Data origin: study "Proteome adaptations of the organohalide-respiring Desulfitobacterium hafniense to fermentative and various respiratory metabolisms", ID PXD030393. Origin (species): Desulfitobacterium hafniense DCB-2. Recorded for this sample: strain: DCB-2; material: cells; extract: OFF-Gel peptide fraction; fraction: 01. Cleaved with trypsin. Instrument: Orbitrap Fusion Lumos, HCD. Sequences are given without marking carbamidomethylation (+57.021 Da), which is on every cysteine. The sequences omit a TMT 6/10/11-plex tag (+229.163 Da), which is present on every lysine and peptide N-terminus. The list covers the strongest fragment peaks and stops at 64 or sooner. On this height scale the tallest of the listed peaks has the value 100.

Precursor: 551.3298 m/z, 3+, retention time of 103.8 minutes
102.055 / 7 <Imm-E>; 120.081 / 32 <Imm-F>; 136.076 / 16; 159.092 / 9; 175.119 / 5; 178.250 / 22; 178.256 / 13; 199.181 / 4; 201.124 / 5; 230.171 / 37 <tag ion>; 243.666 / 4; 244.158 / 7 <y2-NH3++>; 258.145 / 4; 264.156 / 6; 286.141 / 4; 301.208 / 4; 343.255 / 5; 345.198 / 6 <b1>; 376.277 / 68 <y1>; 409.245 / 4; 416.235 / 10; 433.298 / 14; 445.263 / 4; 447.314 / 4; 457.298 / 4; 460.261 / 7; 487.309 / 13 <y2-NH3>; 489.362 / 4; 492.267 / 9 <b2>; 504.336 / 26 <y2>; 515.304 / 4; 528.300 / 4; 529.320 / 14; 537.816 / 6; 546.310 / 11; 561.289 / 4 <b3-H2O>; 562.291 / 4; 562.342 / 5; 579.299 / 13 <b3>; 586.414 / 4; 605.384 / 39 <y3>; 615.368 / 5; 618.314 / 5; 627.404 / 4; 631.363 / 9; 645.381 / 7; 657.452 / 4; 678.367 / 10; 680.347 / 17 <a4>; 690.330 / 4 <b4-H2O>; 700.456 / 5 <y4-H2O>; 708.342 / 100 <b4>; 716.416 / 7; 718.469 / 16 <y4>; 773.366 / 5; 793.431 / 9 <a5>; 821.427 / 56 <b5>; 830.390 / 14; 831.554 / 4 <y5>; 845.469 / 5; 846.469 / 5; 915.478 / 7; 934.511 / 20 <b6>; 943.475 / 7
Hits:
1. DFSEILLTQK (0.99)
Modifications: only the fixed ones
Chemical formula: C70[13C]8H128N14[15N]2O22
Cleavages seen: 9 of 9
Measured neutral mass: 1650.968 Da
Order taken from the database: none